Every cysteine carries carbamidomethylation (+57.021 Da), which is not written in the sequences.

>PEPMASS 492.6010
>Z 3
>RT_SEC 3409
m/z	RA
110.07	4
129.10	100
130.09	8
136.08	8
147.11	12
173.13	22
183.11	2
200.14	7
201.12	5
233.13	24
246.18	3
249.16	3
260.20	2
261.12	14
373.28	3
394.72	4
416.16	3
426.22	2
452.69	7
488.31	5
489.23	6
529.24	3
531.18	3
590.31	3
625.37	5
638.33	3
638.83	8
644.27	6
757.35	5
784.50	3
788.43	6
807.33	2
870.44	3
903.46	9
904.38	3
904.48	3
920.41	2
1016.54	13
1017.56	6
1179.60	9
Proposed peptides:
1. AKPYLDYHDLLK (0.99)
PTMs: none
Intensity explained: 66%
Bonds covered: 10 of 11
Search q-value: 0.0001
Taxon: Dehalobacter restrictus
Observed mass: 1474.781 Da
Order not fixed by the main ion series: A1-K2
Ion assignments: {"immonium H": 110.07, "y1-H2O": 129.10, "y1-NH3": 130.09, "immonium Y": 136.08, "y1": 147.11, "b2-NH3": 183.11, "b2": 200.14, "y2": 260.20, "y3": 373.28, "y6 2+": 394.72, "internal-DYH": 416.16, "b7 2+": 426.22, "y4": 488.31, "internal-PYLD": 489.23, "internal-LDYH": 529.24, "internal-DYHD": 531.18, "y9 2+": 590.31, "y5": 625.37, "y10 2+": 638.83, "y6": 788.43, "y7": 903.46, "y8": 1016.54, "y9": 1179.60}

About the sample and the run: Taxon: Dehalobacter restrictus. Digestion protease: trypsin. Spectra were recorded on Orbitrap Exploris 480 using HCD fragmentation.